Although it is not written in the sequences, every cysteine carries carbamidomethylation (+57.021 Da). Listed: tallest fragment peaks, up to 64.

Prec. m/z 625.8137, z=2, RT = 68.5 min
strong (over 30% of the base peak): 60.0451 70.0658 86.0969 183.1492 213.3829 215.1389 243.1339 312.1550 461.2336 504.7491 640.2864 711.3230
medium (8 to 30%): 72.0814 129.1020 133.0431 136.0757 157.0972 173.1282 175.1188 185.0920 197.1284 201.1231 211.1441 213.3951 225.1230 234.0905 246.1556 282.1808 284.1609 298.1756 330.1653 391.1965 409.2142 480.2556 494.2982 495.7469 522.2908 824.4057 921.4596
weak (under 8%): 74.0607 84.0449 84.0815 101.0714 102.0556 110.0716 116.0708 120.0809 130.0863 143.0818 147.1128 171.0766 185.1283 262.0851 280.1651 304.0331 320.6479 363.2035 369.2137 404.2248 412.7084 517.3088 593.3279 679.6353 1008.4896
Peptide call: ELSPLACAYAR (prob. 99%)
PTMs: only the fixed ones; Formula: C54H87N15O17S; Monoisotopic mass: 1249.6125 Da; Bonds covered: 9 of 10; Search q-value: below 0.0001; Protein match: Bifunctional purine biosynthesis protein ADE16 (ADE16, J9VJP1); Residues: 306-316; Measured neutral mass: 1249.613 Da; Residues the ladder does not order: E1-L2
Identified fragments: 175.1188 [y1], 246.1556 [y2], 409.2142 [y3], 480.2556 [y4], 640.2864 [y5], 320.6479 [y5^2], 711.3230 [y6], 824.4057 [y7], 412.7084 [y7^2], 921.4596 [y8], 461.2336 [y8^2], 1008.4896 [y9], 504.7491 [y9^2], 243.1339 [b2], 330.1653 [b3], 495.7469 [y9-H2O^2], 225.1230 [b2-H2O], 312.1550 [b3-H2O], 522.2908 [b5-H2O], 593.3279 [b6-H2O], 102.0556 [a1], 215.1389 [a2], 157.0972 [internal-SP-CO], 173.1282 [internal-LS-CO], 183.1492 [internal-PL-CO], 185.0920 [internal-SP], 185.1283 [internal-LA], 201.1231 [internal-LS], 211.1441 [internal-PL], 280.1651 [internal-LSP-H2O], 282.1808 [internal-PLA], 298.1756 [internal-LSP], 369.2137 [internal-SPLA], 60.0451 [imm. S], 70.0658 [imm. P], 84.0449 [imm. E-H2O], 86.0969 [imm. L/I], 133.0431 [imm. C(cam)], 136.0757 [imm. Y]

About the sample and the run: Taxon: Cryptococcus neoformans VNI. Digested with trypsin. Mass spectrometer used: Q Exactive HF.